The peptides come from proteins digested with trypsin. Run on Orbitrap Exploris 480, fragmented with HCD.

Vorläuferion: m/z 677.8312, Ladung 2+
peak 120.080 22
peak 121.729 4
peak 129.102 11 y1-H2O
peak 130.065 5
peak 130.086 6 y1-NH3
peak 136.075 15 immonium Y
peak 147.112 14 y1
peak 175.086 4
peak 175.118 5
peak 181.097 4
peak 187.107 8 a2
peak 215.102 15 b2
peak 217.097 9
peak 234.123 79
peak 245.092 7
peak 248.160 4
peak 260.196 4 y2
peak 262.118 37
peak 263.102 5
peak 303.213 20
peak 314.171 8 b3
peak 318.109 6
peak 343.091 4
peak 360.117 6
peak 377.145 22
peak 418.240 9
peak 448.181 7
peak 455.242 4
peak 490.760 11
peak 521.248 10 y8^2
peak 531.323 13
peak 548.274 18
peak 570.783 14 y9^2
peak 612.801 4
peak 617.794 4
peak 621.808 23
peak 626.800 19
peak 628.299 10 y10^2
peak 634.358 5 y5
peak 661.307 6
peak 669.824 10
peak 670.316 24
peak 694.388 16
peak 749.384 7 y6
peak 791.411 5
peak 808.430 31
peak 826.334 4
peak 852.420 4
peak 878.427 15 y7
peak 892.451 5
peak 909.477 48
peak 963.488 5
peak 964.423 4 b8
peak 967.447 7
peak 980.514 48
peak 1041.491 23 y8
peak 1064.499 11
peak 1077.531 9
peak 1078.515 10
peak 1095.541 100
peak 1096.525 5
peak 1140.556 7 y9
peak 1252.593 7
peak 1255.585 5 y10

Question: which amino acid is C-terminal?
Lysine, symbol K.

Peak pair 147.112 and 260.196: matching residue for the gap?
gap=113.084; residue=leucine or isoleucine (L/I); residue mass=113.084

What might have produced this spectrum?
VDVYEDKDMLK
Confidence in the match: 99%
Likely also present: NFDATNYIDRK, charge 2, m/z 678.83; its peaks: b2 262.12, y2 303.21, b3 377.15, y3 418.24, b4 448.18, y4 531.32, y5 694.39, y6 808.43, b7 826.33, y7 909.48, y8 980.51, y9 1095.54